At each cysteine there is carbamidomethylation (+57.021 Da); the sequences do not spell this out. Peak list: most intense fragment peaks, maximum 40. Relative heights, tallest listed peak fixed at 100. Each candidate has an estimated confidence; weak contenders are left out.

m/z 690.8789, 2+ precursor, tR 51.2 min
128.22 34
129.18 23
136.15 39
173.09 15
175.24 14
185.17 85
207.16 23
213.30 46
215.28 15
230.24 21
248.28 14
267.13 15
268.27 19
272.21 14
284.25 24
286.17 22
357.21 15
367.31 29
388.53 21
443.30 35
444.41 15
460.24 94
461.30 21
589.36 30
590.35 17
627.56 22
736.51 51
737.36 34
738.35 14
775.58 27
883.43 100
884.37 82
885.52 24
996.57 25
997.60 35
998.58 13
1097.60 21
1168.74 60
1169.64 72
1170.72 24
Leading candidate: LVATLFFEPSTR
ID confidence: confident, 99%
Modified residues: none | Calculated monoisotopic mass: 1379.7449 Da | Mass error: -1.2 ppm | Share of listed intensity explained: 53% | Cleavages seen: 8 of 11 | Observed mass: 1379.743 Da | Order not shown by the fragments: L1-V2, P9-T11
What each peak is:
175.24: y1+
185.17: a2+
213.30: b2+
284.25: b3+
357.21: a4+
367.31: b4-H2O+
443.30: y4-NH3+
444.41: y4-NH3+ iso1
460.24: y4+
461.30: y4+ iso1
589.36: y5+
627.56: b6-H2O+
736.51: y6+
883.43: y7+
996.57: y8+
1097.60: y9+
1168.74: y10+

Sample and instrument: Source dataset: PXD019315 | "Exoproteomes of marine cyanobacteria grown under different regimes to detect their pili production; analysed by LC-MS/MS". The sample was taken from Synechococcus sp. Proteins were subjected to digestion with trypsin. Measured on Orbitrap Fusion (HCD). Expect fragment mass errors of up to 0.5 m/z.